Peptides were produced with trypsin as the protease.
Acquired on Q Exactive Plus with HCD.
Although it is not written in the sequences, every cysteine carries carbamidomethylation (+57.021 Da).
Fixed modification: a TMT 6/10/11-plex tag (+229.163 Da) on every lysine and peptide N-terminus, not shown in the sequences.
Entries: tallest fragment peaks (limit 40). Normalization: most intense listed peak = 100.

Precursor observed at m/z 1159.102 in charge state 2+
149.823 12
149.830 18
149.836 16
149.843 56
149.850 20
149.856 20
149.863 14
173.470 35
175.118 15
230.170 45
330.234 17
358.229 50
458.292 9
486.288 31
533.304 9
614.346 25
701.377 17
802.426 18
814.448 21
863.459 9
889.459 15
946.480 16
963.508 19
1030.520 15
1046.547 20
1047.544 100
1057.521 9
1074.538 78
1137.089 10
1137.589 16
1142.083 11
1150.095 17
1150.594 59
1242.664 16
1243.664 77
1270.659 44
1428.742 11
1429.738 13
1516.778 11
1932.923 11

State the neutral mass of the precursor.
The value is 2316.189 Da, the product of (m/z − 1.00728) and 2.

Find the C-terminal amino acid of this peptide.
Arginine, written R.

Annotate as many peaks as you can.
175.118  y1
533.304  y5
863.459  y9
1047.544  y11
1243.664  y13
1428.742  y15
358.229  b1
486.288  b2
614.346  b3
701.377  b4
802.426  b5
889.459  b6
946.480  b7
1074.538  b8
1270.659  b10
1030.520  y11-NH3
1057.521  b8-NH3
330.234  a1
458.292  a2
1046.547  a8
1242.664  a10
1150.095  parent-H2O 2+
1150.594  parent-NH3 2+
230.170  whole tag
1429.738  y15 M+1

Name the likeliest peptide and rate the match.
QQQSTSGQPVPSGTTAATVSR 99%

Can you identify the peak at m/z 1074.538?
m/z 1074.538: b8, the first 8 residues (QQQSTSGQ), charge 1+.

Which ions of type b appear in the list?
b1, b2, b3, b4, b5, b6, b7, b8 and b10.